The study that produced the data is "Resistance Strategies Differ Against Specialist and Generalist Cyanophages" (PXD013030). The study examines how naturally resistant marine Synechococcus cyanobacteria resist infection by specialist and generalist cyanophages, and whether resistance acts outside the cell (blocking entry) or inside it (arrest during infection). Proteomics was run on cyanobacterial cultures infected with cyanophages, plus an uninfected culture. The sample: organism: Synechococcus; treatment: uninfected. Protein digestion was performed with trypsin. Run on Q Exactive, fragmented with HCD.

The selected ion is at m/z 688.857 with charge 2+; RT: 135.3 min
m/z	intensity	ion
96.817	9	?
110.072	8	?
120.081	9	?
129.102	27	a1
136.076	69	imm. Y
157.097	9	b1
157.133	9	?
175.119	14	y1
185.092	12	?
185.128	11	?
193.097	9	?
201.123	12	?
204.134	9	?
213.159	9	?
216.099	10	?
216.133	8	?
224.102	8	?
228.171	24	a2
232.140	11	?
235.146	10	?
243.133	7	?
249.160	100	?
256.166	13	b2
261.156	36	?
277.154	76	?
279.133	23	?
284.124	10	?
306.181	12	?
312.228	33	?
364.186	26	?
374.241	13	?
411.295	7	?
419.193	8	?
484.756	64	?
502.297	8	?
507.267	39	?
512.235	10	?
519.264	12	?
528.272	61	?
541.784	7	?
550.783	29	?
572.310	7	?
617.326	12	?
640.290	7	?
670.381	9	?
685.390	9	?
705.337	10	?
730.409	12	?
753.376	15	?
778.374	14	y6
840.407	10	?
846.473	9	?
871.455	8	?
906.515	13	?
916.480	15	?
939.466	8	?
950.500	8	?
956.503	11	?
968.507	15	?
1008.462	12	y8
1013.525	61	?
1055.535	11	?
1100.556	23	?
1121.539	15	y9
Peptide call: [Carbamidomethyl]-VVLTEPLDYDR
Match confidence: toss-up